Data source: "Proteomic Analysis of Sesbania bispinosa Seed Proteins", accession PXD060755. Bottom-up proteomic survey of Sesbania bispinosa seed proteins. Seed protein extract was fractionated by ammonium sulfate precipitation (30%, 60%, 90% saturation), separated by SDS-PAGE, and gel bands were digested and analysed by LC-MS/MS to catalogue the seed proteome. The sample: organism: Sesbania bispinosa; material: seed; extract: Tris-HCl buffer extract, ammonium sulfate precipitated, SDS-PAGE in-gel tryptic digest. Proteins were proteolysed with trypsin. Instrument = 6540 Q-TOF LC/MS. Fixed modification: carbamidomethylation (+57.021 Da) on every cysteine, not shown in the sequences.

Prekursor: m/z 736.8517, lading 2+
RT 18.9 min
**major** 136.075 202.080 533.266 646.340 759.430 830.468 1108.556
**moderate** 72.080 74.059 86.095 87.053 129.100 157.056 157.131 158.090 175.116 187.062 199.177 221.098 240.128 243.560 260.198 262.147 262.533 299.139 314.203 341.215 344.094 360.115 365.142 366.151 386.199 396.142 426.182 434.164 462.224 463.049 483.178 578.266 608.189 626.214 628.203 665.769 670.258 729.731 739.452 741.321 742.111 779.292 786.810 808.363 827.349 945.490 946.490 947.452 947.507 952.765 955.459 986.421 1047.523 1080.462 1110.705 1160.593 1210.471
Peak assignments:
175.116 y(1) +R
262.147 y(2) +S
462.224 y(4) +AE
533.266 y(5) +A
646.340 y(6) +L
759.430 y(7) +L
830.468 y(8) +A
945.490 y(9) +D
1108.556 y(10) +Y
202.080 b(2) +SN
365.142 b(3) +Y
827.349 b(7)
158.090 y(1)-NH3
626.214 b(5)-NH3
86.095 immonium L/I
87.053 immonium N
136.075 immonium Y
946.490 y(9) isotope
947.507 y(9) 2nd isotope
Possible identities:
1. SNYYDALLAAESR, probability 0.99
Calculated mass: 1471.6943 Da | Mass error: -3.7 ppm | Intensity explained: 50% | Bonds covered: 10 of 12 | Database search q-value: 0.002 | Stretches of unproven order: S1-N2, A10-E11